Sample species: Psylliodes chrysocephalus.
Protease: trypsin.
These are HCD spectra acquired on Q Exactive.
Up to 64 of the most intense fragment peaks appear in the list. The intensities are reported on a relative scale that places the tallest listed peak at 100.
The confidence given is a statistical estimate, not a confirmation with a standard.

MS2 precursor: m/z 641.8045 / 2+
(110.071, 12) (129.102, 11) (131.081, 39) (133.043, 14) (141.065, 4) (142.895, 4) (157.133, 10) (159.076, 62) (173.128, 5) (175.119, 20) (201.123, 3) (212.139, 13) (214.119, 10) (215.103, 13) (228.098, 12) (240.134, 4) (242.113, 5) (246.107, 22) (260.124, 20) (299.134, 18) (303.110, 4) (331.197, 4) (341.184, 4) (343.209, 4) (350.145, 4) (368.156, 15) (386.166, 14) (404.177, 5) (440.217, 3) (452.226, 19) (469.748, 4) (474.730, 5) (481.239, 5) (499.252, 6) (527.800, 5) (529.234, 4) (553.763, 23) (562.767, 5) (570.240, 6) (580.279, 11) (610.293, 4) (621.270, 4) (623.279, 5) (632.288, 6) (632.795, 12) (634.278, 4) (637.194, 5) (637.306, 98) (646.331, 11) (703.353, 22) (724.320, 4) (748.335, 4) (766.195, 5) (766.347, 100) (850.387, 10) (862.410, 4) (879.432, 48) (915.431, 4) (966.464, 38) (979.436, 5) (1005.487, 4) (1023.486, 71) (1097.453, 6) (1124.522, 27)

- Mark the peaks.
  175.119,y1+ +R
452.226,y3+ +NY
580.279,y4+ +Q
637.306,y5+ +G
766.347,y6+ +E
879.432,y7+ +L
440.217,y7++
966.464,y8+ +S
1023.486,y9+ +G
1124.522,y10+ +T
562.767,y10++
159.076,b2+ +SA
260.124,b3+ +T
404.177,b5+ +GS
748.335,y6-H2O+
862.410,y7-NH3+
474.730,y8-H2O++
553.763,y10-H2O++
141.065,b2-H2O+
242.113,b3-H2O+
299.134,b4-H2O+
386.166,b5-H2O+
499.252,b6-H2O+
131.081,a2+
632.795,precursor-H2O++
173.128,int. SL-CO
201.123,int. SL
228.098,int. TGS-H2O
246.107,int. TGS

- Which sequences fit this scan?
  SATGSLEGQNYR (0.99)